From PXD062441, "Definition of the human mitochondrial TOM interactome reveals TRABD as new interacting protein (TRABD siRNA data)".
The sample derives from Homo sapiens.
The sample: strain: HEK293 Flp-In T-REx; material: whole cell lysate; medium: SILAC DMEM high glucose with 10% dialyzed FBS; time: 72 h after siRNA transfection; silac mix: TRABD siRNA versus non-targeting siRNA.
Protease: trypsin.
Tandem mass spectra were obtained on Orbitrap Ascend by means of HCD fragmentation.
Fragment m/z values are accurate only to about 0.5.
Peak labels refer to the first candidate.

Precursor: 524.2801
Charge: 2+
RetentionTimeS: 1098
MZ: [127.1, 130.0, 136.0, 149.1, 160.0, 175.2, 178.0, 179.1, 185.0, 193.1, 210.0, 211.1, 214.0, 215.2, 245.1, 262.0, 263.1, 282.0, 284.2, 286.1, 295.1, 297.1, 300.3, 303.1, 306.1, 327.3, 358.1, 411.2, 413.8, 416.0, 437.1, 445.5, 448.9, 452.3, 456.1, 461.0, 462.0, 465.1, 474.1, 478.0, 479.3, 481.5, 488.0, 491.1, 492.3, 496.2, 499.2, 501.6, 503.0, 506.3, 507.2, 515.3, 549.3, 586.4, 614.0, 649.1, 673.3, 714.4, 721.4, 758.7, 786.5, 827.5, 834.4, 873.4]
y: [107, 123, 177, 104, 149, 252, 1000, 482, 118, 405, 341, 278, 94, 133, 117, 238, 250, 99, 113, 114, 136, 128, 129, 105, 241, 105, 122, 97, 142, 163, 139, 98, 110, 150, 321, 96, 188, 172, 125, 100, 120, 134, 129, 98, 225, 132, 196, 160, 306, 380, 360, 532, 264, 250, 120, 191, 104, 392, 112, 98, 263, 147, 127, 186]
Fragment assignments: y1 (175.2); y2 (262.0); y5 (549.3); y7 (721.4); y8 (834.4); b1 (214.0); b2 (327.3); b4 (499.2); b5 (586.4); b6 (673.3); b7 (786.5); b8 (873.4); y2-NH3 (245.1); precursor-H2O²⁺ (515.3)
Assignment: [+57.0215]-RLGDSSLSR
Estimated confidence: 75%